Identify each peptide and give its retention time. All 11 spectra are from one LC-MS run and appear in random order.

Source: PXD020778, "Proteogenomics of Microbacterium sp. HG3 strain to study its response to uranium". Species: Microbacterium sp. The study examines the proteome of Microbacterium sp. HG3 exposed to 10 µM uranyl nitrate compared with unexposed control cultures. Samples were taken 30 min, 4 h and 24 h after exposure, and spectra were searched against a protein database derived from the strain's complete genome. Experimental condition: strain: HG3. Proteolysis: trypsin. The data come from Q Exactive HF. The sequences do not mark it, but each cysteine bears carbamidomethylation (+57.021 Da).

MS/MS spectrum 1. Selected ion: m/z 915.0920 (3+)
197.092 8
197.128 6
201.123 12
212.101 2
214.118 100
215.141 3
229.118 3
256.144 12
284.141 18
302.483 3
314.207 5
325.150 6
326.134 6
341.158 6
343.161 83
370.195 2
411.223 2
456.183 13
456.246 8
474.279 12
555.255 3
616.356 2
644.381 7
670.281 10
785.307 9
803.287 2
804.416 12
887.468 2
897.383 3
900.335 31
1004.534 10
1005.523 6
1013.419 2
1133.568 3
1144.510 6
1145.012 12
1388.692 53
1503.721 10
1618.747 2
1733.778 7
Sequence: NVELPWGDVDDDPSAETVCGIGNRK
Certainty: 99%
Interpreted peaks: b2 at 214.118; b3 at 343.161; y13 at 1388.692; internal-PW at 284.141; y4 at 474.279; internal-PW-CO at 256.144; y7 at 804.416; internal-TV at 201.123; y21 2+ 13C at 1145.012; internal-PWGDVD at 670.281; y9 at 1004.534; y14 at 1503.721; b2-NH3 at 197.092; b4 at 456.246; y6 at 644.381; y16 at 1733.778; y21 2+ at 1144.510; b3-NH3 at 326.134; b3-H2O at 325.150; internal-PWG at 341.158; internal-VE at 229.118; y10 at 1133.568; internal-PWGDV at 555.255; y15 at 1618.747
tR = 76.9 min

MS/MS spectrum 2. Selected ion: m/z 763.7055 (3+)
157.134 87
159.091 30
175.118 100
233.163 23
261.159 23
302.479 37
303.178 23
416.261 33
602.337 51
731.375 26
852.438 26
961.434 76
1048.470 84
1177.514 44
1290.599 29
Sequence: ALGDLDAPVFLESDDEWLQR
Certainty: 99%
Interpreted peaks: y1 at 175.118; a2 at 157.134; y8 at 1048.470; y7 at 961.434; y4 at 602.337; y9 at 1177.514; y3 at 416.261; imm(W) at 159.091; y10 at 1290.599; y5 at 731.375; b9 at 852.438; y2 at 303.178; internal-FL-CO at 233.163; internal-FL at 261.159
tR = 112.8 min

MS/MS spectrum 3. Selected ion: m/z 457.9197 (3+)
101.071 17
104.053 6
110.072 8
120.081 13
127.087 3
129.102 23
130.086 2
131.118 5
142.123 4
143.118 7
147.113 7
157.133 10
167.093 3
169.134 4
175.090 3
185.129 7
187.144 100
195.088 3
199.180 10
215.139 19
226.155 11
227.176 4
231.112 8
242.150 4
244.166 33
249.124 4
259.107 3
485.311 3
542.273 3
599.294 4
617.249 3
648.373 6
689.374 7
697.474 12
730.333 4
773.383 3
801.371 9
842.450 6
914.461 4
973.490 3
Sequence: TLLAMGHYGALPK
Certainty: 99%
Interpreted peaks: a2 at 187.144; y2 at 244.166; y1-H2O at 129.102; b2 at 215.139; y2-H2O at 226.155; internal-LA-CO at 157.133; internal-LL-CO at 199.180; imm(H) at 110.072; y1 at 147.113; internal-LA at 185.129; y6 at 648.373; y8 at 842.450; imm(M) at 104.053; internal-GAL at 242.150; internal-LL at 227.176; y9 at 973.490; internal-GH at 195.088; y5 at 485.311; internal-GH-CO at 167.093; y1-NH3 at 130.086
tR = 49.2 min

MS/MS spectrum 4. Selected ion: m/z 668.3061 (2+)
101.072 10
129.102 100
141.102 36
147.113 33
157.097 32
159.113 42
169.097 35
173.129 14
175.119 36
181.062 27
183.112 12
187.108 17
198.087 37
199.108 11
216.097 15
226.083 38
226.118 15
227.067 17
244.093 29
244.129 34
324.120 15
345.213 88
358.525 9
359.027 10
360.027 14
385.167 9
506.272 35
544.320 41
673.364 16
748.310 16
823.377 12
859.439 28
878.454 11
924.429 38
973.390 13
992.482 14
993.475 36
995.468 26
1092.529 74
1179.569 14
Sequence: QDPATDTFDPTK
Certainty: 99%
Interpreted peaks: y1-H2O at 129.102; y3 at 345.213; y10 at 1092.529; y8 at 924.429; b2-H2O at 226.083; y1 at 147.113; b2 at 244.093; y9 at 995.468; b2-NH3 at 227.067; a2 at 216.097; b3-NH3 at 324.120; b9-H2O at 973.390; y7 at 823.377; a1 at 101.072
tR = 34.6 min

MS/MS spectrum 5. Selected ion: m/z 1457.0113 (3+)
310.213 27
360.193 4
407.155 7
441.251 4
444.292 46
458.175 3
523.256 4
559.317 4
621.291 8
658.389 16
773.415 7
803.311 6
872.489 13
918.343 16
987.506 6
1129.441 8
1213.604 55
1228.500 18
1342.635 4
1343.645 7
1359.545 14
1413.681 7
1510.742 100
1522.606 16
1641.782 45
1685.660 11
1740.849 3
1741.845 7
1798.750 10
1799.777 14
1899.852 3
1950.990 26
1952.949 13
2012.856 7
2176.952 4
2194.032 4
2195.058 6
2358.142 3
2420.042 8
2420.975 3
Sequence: MYGGQHEDPNVMYYITLYNEPLVMPAEPEDVDVDGIVR
Certainty: 99%
Interpreted peaks: y14 at 1510.742; y11 at 1213.604; y4 at 444.292; y15 at 1641.782; internal-PLV at 310.213; y18 at 1950.990; b11 at 1228.500; b8 at 918.343; y6 at 658.389; b13 at 1522.606; b12 at 1359.545; y8 at 872.489; b14 at 1685.660; b15 at 1798.750; b10 at 1129.441; internal-YNE at 407.155; b17 at 2012.856; y7 at 773.415; y13 at 1413.681; y9 at 987.506; b7 at 803.311; y20 at 2194.032; y12 at 1342.635; y5 at 559.317; internal-PLVM at 441.251; internal-MYY at 458.175; y16 at 1740.849
tR = 116.5 min

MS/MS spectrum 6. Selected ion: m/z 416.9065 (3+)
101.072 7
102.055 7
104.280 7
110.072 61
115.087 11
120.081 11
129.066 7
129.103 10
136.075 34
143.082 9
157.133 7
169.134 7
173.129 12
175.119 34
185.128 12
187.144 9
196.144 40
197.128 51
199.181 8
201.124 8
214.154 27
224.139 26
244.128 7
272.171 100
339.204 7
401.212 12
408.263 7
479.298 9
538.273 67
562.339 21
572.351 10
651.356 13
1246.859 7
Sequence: QLIAATIHEPR
Certainty: 99%
Interpreted peaks: y2 at 272.171; y4 at 538.273; imm(H) at 110.072; y1 at 175.119; a2 at 214.154; b2-H2O at 224.139; y5 at 651.356; y3 at 401.212; internal-IA at 185.128; internal-AA-CO at 115.087; b5-H2O at 479.298; internal-AA at 143.082; b4-H2O at 408.263; a1 at 101.072; internal-AAT at 244.128; imm(E) at 102.055; internal-IA-CO at 157.133
tR = 28.4 min

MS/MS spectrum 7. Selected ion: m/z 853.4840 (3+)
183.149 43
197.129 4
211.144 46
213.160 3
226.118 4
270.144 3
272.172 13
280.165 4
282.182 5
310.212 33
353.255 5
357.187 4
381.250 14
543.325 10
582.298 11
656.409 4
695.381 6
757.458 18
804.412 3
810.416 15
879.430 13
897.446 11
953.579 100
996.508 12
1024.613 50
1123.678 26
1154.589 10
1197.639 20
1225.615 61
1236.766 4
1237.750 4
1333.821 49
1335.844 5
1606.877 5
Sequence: REAPQIDSVTGAPLVAPVTLASLPR
Certainty: 99%
Interpreted peaks: y9 at 953.579; b12 at 1225.615; y10 at 1024.613; y13 at 1333.821; internal-PL at 211.144; internal-PL-CO at 183.149; internal-PLV at 310.212; y11 at 1123.678; y7 at 757.458; b7 at 810.416; internal-APLV at 381.250; b8-H2O at 879.430; y2 at 272.172; b9 at 996.508; b5 at 582.298; b8 at 897.446; b11 at 1154.589; y5 at 543.325; b6 at 695.381; internal-APL at 282.182; internal-PV at 197.129; y6 at 656.409; y12 at 1236.766; b3 at 357.187; internal-PQ at 226.118; internal-LV at 213.160
tR = 85.3 min

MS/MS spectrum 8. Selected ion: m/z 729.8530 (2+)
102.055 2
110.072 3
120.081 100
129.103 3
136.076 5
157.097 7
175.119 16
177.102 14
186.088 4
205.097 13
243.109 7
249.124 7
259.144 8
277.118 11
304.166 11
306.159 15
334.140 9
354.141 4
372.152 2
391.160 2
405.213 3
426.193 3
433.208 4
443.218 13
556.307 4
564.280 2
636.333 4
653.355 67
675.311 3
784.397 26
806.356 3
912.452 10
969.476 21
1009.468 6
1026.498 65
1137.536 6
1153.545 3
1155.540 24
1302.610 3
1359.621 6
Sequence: VGFEGGQMPLHMR
Certainty: 99%
Interpreted peaks: imm(F) at 120.081; y5 at 653.355; y9 at 1026.498; y6 at 784.397; y10 at 1155.540; y8 at 969.476; y1 at 175.119; y2 at 306.159; internal-GF-CO at 177.102; y3 at 443.218; internal-GF at 205.097; internal-FE at 277.118; b3 at 304.166; y7 at 912.452; internal-GFE at 334.140; internal-FE-CO at 249.124; internal-GGQ at 243.109; b2 at 157.097; y9-NH3 at 1009.468; y10-H2O at 1137.536; y12 at 1359.621; internal-GQ at 186.088; y4 at 556.307; y5-NH3 at 636.333; b4 at 433.208; y11 at 1302.610; imm(H) at 110.072; y3-NH3 at 426.193; a4 at 405.213; b8 at 806.356; b11 at 1153.545; b7 at 675.311; a2 at 129.103; internal-GFEG at 391.160; imm(E) at 102.055; internal-EGGQ at 372.152
tR = 47.9 min

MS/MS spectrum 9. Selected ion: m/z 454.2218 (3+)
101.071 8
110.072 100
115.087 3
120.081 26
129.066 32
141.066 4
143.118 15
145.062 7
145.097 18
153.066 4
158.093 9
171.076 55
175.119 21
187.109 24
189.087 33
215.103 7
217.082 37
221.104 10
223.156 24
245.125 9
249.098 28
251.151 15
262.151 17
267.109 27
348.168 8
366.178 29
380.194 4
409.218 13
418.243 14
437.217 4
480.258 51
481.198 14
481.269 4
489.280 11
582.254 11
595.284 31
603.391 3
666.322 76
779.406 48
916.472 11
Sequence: TDVEHIADAFSR
Certainty: 99%
Interpreted peaks: imm(H) at 110.072; y6 at 666.322; y4 at 480.258; y7 at 779.406; b2 at 217.082; a2 at 189.087; y5 at 595.284; internal-VEH at 366.178; internal-EH-H2O at 249.098; internal-EH at 267.109; imm(F) at 120.081; internal-DV-CO at 187.109; internal-HI-CO at 223.156; y1 at 175.119; y2 at 262.151; internal-HI at 251.151; y3 at 409.218; y8 at 916.472; b5 at 582.254; y2-NH3 at 245.125; y1-NH3 at 158.093; b6 2+ at 348.168; internal-DV at 215.103; internal-EHI at 380.194; internal-HIAD at 437.217
tR = 53.7 min

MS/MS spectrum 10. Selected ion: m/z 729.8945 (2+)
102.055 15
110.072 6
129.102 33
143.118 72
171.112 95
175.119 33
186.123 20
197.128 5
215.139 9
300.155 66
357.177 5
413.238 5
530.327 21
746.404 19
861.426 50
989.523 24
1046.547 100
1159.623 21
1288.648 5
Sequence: GLEIGKDTDELIR
Certainty: 99%
Interpreted peaks: y9 at 1046.547; b2 at 171.112; a2 at 143.118; b3 at 300.155; y7 at 861.426; y1 at 175.119; y8 at 989.523; y4 at 530.327; y10 at 1159.623; internal-GK at 186.123; y6 at 746.404; imm(E) at 102.055; b4 at 413.238
tR = 50.3 min

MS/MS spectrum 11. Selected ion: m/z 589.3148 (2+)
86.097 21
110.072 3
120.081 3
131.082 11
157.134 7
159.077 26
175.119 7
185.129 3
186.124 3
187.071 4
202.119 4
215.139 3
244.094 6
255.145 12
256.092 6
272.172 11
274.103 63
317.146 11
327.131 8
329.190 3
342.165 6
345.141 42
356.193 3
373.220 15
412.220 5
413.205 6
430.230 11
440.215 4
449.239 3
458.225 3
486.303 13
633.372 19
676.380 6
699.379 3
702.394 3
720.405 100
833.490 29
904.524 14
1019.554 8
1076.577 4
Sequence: TGDAISFITPR
Certainty: 99%
Interpreted peaks: y6 at 720.405; b3 at 274.103; b4 at 345.141; y7 at 833.490; b2 at 159.077; imm(L/I) at 86.097; y5 at 633.372; y3 at 373.220; y8 at 904.524; y4 at 486.303; y2-NH3 at 255.145; a5 at 430.230; a2 at 131.082; a4 at 317.146; y2 at 272.172; y9 at 1019.554; b4-H2O at 327.131; y1 at 175.119; internal-AI-CO at 157.134; internal-GDA at 244.094; b3-H2O at 256.092; internal-DA at 187.071; b5-H2O at 440.215; y10 at 1076.577; internal-IT at 215.139; b5 at 458.225; y3-NH3 at 356.193; internal-AI at 185.129; y6-H2O at 702.394; imm(F) at 120.081; internal-SFIT at 449.239
tR = 61.2 min